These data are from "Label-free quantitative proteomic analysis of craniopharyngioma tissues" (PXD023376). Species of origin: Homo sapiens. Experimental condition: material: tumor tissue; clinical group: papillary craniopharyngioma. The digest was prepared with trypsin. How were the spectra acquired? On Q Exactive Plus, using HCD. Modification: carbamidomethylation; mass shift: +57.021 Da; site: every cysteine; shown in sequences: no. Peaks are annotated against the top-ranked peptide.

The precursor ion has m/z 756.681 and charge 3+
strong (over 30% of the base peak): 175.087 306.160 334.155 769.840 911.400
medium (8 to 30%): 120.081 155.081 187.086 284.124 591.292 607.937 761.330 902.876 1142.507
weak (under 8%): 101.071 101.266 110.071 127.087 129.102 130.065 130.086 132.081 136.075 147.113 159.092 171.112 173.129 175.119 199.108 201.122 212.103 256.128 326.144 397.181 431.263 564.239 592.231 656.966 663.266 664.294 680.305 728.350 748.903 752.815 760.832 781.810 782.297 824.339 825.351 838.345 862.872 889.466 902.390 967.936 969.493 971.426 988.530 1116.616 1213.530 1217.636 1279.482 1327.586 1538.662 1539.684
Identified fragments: 110.071 = imm. H, 120.081 = imm. F, 127.087 = internal PG-CO, 129.102 = y1-H2O, 130.086 = y1-NH3, 147.113 = y1, 155.081 = internal PG, 159.092 = imm. W, 212.103 = internal PN, 284.124 = internal PGE, 306.160 = a2, 326.144 = internal PNN, 334.155 = b2, 397.181 = internal PNNA, 431.263 = y4, 591.292 = y5, 607.937 = y17 3+, 664.294 = y12 2+, 728.350 = y6, 760.832 = y14-H2O 2+, 761.330 = y14-NH3 2+, 769.840 = y14 2+, 825.351 = y15-H2O 2+, 862.872 = y16 2+, 902.390 = y17-H2O 2+, 902.876 = y17-NH3 2+, 911.400 = y17 2+, 967.936 = y18 2+, 971.426 = y8, 1142.507 = y10, 1213.530 = y11, 1327.586 = y12, 1538.662 = y14
Putative peptide: FWIPGEPNNAGNNEHCGNIK - confident
Modified residues: only the fixed ones
Share of listed intensity explained: 75%
Protein: C-type lectin domain family 4 member K (CD207, Q9UJ71)
Species: Homo sapiens
Measured neutral mass: 2267.021 Da